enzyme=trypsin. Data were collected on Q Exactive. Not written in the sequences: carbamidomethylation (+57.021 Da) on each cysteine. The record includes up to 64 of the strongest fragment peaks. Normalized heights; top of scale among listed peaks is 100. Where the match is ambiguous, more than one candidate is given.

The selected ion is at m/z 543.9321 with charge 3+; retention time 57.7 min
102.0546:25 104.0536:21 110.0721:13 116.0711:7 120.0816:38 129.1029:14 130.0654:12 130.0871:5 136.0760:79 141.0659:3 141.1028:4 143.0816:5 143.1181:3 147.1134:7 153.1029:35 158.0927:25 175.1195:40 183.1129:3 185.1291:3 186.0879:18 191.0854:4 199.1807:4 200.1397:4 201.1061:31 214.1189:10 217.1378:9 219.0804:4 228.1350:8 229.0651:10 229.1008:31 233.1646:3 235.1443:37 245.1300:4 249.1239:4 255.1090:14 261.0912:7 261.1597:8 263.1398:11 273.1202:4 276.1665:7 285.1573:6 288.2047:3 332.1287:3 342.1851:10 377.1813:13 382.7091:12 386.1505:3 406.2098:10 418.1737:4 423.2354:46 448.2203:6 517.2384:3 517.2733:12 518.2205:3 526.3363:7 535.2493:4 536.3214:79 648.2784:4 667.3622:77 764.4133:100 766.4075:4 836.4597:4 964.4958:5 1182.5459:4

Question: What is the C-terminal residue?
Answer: Arginine, R.

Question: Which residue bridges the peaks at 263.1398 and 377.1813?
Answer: The distance between the peaks is 114.0415, which fits the residue mass of asparagine (N), 114.0429.

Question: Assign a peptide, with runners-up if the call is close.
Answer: YVNASMEAPMIFTR - 99%

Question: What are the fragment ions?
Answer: 102.0546 [Imm-E], 104.0536 [Imm-M], 120.0816 [Imm-F], 136.0760 [Imm-Y], 158.0927 [y1-NH3], 175.1195 [y1], 186.0879 [internal NA], 191.0854 [internal SM-CO], 201.1061 [internal PM-CO], 214.1189 [internal VN], 219.0804 [internal SM], 229.1008 [internal PM], 233.1646 [internal IF-CO], 235.1443 [a2], 245.1300 [b2-H2O], 249.1239 [internal FT], 255.1090 [internal NAS-H2O], 261.0912 [internal ME], 261.1597 [internal IF], 263.1398 [b2], 273.1202 [internal NAS], 276.1665 [y2], 285.1573 [internal VNA], 332.1287 [internal MEA], 342.1851 [internal PMI], 377.1813 [b3], 382.7091 [y6^2+], 406.2098 [y3-NH3], 423.2354 [y3], 448.2203 [b4], 517.2384 [b5-H2O], 518.2205 [b5-NH3], 535.2493 [b5], 536.3214 [y4], 648.2784 [b6-H2O], 667.3622 [y5], 764.4133 [y6], 964.4958 [y8]

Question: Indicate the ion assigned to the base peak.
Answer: The signal at m/z 764.4133 corresponds to y6, namely the last 6 residues (PMIFTR), charge 1+.

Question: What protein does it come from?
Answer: PPM-type phosphatase domain-containing protein (HMPREF9195_01702, A0AA87NLA9, Treponema medium), residues 370 to 383.